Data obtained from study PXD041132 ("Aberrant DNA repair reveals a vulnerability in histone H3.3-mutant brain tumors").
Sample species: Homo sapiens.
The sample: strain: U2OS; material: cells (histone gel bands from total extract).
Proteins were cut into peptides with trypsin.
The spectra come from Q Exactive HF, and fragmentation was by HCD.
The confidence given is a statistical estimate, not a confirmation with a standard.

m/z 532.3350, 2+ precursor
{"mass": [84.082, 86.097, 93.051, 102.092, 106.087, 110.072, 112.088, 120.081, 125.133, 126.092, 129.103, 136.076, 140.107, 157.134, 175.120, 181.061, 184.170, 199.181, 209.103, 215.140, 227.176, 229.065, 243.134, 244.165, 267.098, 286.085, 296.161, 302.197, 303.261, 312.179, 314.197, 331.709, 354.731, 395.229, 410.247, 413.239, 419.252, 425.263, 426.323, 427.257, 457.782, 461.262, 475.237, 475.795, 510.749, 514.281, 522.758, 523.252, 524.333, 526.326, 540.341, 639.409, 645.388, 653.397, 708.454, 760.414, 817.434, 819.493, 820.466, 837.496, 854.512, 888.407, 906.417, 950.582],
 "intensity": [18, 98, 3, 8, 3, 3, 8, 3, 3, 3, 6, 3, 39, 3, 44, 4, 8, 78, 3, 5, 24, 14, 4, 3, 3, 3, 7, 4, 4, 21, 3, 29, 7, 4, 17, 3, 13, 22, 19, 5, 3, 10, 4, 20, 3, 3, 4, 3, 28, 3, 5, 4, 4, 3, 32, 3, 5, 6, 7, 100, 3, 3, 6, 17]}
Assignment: LIELIGHIR
P(correct): 90%
Modified residues: none | Explained intensity: 62% | Backbone bonds with an ion: 5 of 8 | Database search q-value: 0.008 | Source protein: Major facilitator superfamily domain-containing protein 6 (MFSD6, Q6ZSS7) | Protein positions: 503-511
Matched peaks:
y7: 837.496
imm. L/I: 86.097
a2: 199.181
y1: 175.120
y6: 708.454
b2: 227.176
y3: 425.263
y8++: 475.795
y7-H2O++: 410.247
y8: 950.582
y7++: 419.252
imm. R-NH3: 112.088
y6++: 354.731
y7-NH3: 820.466
y7-H2O: 819.493
internal-IE-CO: 215.140
internal-IE: 243.134
b6: 639.409
internal-ELIG: 413.239
imm. H: 110.072